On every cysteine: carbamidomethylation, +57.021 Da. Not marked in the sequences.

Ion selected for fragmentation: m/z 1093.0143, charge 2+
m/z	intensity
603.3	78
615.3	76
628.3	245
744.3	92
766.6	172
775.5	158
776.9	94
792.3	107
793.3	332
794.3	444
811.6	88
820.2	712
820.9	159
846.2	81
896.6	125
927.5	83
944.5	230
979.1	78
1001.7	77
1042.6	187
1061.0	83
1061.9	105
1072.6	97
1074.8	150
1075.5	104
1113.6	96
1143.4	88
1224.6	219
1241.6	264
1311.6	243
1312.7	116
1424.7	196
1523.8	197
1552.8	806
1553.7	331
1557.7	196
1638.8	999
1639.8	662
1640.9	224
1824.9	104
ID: GQGEGGFPTIQAFEYGEEIR
How sure: 90%
Modifications: none; Chemical formula: C97H141N25O33; Error: +0.8 ppm; Matched intensity: 31%; Cleavages seen: 6 of 19; From protein: THAP4-like heme-binding domain-containing protein (KP509_20G052500, A0A8T2SFB9)
Ions assigned: {"y5": 603.3, "y6": 766.6, "y8": 1042.6, "y9": 1113.6, "y10": 1241.6, "y13": 1552.8, "y13++": 776.9, "b10": 944.5, "b11": 1072.6, "y10-NH3": 1224.6, "b7-H2O": 615.3, "b10-NH3": 927.5, "y13 iso1": 1553.7}

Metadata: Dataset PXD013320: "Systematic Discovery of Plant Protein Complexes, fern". Sample: Ceratopteris richardii. The digesting enzyme was trypsin. Recorded on Orbitrap Fusion. Fragment masses are of low resolution, good to about 0.5 m/z.